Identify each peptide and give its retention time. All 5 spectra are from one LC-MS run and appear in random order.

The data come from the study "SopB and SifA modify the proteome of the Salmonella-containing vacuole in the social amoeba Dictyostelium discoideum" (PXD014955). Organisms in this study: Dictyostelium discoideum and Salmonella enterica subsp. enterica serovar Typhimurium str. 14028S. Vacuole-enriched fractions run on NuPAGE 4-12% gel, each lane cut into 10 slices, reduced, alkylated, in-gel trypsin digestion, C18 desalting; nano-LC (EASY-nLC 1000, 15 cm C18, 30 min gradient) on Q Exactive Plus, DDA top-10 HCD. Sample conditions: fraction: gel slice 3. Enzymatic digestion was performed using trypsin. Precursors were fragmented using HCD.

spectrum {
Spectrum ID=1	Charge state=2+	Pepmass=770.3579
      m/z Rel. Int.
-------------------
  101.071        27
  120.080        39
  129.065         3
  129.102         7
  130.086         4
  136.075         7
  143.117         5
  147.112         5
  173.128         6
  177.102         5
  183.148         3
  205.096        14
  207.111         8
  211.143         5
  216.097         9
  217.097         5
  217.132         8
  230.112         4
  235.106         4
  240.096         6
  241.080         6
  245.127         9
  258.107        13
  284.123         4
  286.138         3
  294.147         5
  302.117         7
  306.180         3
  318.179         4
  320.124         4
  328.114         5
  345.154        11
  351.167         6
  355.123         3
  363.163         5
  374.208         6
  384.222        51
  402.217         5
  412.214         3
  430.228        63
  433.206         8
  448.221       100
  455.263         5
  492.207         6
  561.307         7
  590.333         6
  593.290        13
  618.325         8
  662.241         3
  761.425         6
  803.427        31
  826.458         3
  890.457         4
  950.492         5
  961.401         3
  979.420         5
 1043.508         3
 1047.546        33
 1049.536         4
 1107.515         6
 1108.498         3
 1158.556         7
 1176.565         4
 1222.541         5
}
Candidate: FGLDGC(cam)ESLIPGM(ox)K (fairly confident)
Assigned peaks: immonium F 120.080, y1-H2O 129.102, y1-NH3 130.086, y1 147.112, a2 177.102, b2 205.096, int. GLD 286.138, y2 294.147, int. PGM(ox) 302.117, b3 318.179, y3 351.167, y4-CH4SO 384.222, b4 433.206, y4 448.221, y5 561.307, y7 761.425, y8 890.457, b9-H2O 961.401, b9 979.420, y10-CH4SO 1043.508, y10 1107.515, y11 1222.541
Likely interfering peptide: FSQEPFPLYPGEK (2+), giving b2 235.106, b3 363.163, y4 430.228, b4 492.207, y5 593.290, y7 803.427, y8 950.492, y9 1047.546
Eluted at 16.4 min

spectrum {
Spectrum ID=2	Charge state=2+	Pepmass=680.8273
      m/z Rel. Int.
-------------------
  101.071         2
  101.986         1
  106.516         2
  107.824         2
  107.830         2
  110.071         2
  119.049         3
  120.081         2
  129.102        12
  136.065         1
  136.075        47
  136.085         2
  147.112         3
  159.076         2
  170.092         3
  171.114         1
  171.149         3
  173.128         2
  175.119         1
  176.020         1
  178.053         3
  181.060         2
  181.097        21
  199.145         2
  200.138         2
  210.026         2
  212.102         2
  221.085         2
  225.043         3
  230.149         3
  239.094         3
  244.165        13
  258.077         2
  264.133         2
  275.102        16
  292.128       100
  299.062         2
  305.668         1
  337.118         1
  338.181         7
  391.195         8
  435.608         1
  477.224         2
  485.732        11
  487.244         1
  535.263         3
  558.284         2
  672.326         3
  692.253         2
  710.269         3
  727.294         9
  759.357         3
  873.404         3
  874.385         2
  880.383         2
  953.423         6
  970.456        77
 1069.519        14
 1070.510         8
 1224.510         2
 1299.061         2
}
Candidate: YQVPNSNANEPK (confident)
Assigned peaks: immonium Q 101.071, y1-H2O 129.102, immonium Y 136.075, y1 147.112, int. PN 212.102, y2 244.165, a2 264.133, b2-NH3 275.102, b2 292.128, b3 391.195, y9-NH3++ 477.224, y9++ 485.732, y4 487.244, y10++ 535.263, y5 558.284, y6 672.326, y7 759.357, y8 873.404, y9-NH3 953.423, y9 970.456, y10 1069.519
Eluted at 6.9 min

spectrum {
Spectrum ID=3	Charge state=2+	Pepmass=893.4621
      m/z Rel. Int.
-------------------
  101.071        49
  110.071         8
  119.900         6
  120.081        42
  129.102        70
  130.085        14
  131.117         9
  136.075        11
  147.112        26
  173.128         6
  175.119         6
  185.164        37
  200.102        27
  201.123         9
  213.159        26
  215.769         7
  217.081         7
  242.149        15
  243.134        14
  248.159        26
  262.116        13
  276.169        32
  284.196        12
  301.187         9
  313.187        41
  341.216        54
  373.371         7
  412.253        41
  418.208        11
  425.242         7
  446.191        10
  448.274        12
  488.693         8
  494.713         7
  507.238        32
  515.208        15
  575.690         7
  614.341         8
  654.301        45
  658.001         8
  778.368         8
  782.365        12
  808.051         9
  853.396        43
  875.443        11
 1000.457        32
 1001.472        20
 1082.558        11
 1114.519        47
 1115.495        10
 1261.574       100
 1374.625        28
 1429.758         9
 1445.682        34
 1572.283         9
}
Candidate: VLQALFNFAQFGSSEK (confident)
Assigned peaks: immonium Q 101.071, immonium F 120.081, y1-H2O 129.102, y1-NH3 130.085, y1 147.112, a2 185.164, int. QA 200.102, b2 213.159, int. SE 217.081, int. LQ 242.149, int. FN 262.116, int. LQA 313.187, b3 341.216, b4 412.253, y5 507.238, y6 654.301, y14-H2O++ 778.368, y7 782.365, y8 853.396, y9 1000.457, y10 1114.519, y11 1261.574, y13 1445.682
Eluted at 20.9 min

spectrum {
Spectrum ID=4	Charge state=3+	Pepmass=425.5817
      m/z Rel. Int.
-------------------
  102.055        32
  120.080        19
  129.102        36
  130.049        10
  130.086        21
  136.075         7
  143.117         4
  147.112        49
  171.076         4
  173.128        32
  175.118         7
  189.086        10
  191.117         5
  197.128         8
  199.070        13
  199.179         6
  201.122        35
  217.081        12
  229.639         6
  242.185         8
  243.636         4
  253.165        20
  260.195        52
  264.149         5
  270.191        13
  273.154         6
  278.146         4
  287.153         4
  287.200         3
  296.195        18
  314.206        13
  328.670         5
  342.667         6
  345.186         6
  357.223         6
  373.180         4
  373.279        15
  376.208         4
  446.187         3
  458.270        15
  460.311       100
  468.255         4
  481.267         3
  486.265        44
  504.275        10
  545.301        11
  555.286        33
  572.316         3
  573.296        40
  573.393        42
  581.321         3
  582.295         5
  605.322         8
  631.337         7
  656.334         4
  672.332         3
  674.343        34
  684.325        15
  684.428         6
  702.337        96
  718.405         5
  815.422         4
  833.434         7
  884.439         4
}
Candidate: IRSESEISLLK (confident)
Assigned peaks: immonium E 102.055, y1-H2O 129.102, y1-NH3 130.086, y1 147.112, int. IS-CO 173.128, int. SE-CO 189.086, int. SE-H2O 199.070, int. IS 201.122, int. SE 217.081, y2-H2O 242.185, b4++ 243.636, b2-NH3 253.165, y2 260.195, b2 270.191, b5-H2O++ 278.146, b5++ 287.153, y5++ 287.200, int. ISL-H2O 296.195, int. ISL 314.206, b6-H2O++ 342.667, b3 357.223, int. RSE 373.180, y3 373.279, a4 458.270, y4 460.311, b4-H2O 468.255, b4 486.265, a5 545.301, b5-H2O 555.286, y10-H2O++ 572.316, b5 573.296, y5 573.393, y10++ 581.321, a6 674.343, b6-H2O 684.325, y6-H2O 684.428, b6 702.337, b7 815.422, b8-H2O 884.439
Eluted at 10.1 min

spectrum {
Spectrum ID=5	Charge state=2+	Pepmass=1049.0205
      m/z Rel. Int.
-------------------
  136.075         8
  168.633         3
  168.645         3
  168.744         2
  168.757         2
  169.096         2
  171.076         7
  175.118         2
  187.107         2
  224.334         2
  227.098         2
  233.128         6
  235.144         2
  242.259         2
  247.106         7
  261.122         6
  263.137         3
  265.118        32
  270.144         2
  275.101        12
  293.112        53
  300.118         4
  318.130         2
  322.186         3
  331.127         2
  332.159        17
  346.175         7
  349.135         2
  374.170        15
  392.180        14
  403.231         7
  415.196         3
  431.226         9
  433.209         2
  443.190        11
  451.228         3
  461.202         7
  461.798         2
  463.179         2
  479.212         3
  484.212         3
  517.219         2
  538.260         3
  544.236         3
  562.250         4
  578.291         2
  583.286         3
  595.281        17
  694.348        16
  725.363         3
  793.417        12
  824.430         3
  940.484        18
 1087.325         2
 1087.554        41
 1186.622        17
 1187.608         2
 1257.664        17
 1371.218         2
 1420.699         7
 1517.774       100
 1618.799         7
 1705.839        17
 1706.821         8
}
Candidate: EYVSTPYAVFFVVGSEFR (confident)
Assigned peaks: immonium Y 136.075, int. VS-H2O 169.096, y1 175.118, int. VS 187.107, int. PY-CO 233.128, int. YV-CO 235.144, int. PY 261.122, int. YV 263.137, a2 265.118, b2-H2O 275.101, b2 293.112, y2 322.186, int. PYA 332.159, b3-H2O 374.170, b3 392.180, int. FVVG 403.231, int. PYAV 431.226, int. TPYA 433.209, y3 451.228, b4-H2O 461.202, b4 479.212, y4 538.260, b5-H2O 562.250, int. PYAVF 578.291, y5 595.281, y6 694.348, int. PYAVFF 725.363, y7 793.417, y8 940.484, y9 1087.554, y10 1186.622, y11 1257.664, y13 1517.774, y15 1705.839
Eluted at 25.0 min